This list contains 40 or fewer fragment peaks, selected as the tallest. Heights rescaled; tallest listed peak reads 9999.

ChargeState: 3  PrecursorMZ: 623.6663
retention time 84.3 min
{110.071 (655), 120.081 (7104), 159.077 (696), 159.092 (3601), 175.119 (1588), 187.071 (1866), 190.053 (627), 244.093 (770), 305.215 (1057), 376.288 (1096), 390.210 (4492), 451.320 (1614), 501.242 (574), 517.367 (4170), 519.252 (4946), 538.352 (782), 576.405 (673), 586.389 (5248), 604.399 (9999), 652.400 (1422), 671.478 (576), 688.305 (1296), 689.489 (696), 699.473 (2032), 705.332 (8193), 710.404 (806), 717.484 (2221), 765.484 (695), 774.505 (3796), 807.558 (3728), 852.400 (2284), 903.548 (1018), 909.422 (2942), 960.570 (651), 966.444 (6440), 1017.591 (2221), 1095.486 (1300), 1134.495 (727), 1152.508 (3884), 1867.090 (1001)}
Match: [+304.2071]-VLSIGEGGFWEGSAR (99%)
Mods: a TMTpro tag on the N-terminus
Precursor error: +0.9 ppm
Intensity explained: 88%
Bonds covered: 11 of 14
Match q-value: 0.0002
Species: Rattus norvegicus
Observed mass: 1867.977 Da
Matched peaks: 120.081 -> imm. F | 159.077 -> int. SA | 159.092 -> imm. W | 175.119 -> y1 | 187.071 -> int. GE | 244.093 -> int. GEG | 305.215 -> intact tag | 376.288 -> a1 | 390.210 -> y4 | 501.242 -> y5-H2O | 517.367 -> b2 | 519.252 -> y5 | 576.405 -> a3 | 586.389 -> b3-H2O | 604.399 -> b3 | 688.305 -> y6-NH3 | 689.489 -> a4 | 699.473 -> b4-H2O | 705.332 -> y6 | 717.484 -> b4 | 774.505 -> b5 | 852.400 -> y7 | 903.548 -> b6 | 909.422 -> y8 | 960.570 -> b7 | 966.444 -> y9 | 1017.591 -> b8 | 1095.486 -> y10 | 1134.495 -> y11-H2O | 1152.508 -> y11

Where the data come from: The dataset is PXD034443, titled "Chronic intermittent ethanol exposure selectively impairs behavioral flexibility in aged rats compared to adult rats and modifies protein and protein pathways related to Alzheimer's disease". The sample was taken from Rattus norvegicus. Sample conditions: material: hippocampus; time: aged (70 weeks old at start); tmt mix: ethanol gavage and water gavage rats; fraction: 8. Proteolytic enzyme: trypsin. Spectrometer: Q Exactive HF.